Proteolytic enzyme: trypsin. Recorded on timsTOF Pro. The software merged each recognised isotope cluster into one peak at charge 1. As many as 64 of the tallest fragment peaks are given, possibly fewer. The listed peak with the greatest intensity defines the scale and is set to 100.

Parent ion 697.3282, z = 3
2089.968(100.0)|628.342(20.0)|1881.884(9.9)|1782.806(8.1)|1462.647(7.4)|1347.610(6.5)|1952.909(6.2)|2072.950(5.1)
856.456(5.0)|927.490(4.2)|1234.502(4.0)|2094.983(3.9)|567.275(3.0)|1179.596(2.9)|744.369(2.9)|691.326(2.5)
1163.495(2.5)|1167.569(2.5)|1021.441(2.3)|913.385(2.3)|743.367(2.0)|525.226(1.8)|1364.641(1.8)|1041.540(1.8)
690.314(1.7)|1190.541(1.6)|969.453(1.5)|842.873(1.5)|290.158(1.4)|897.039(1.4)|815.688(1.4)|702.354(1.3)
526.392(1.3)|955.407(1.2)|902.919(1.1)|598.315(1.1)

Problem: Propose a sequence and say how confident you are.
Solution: HAVVC(+57.02)QGC(+57.02)HNAIDPEVQR
Match confidence: confident, 99%

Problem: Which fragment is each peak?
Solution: 290.16 = b3-18, 525.23 = b9^2, 567.28 = b5, 628.34 = y5, 691.33 = prec-18^3, 743.37 = y6, 856.46 = y7, 927.49 = y8, 1041.54 = y9, 1163.50 = b10, 1234.50 = b11, 1347.61 = b12, 1462.65 = b13, 1782.81 = y15, 1881.88 = y16, 1952.91 = y17, 2089.97 = prec

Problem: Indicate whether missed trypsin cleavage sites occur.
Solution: The peptide contains none.

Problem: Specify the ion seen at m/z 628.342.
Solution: You are looking at y5 at m/z 628.342, which corresponds to the last 5 residues (PEVQR), charge 1+.

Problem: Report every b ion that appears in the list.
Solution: b5, b9, b10, b11, b12 and b13.

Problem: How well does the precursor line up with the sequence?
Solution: Referenced to the computed m/z of 697.3267, the error is +2.2 ppm.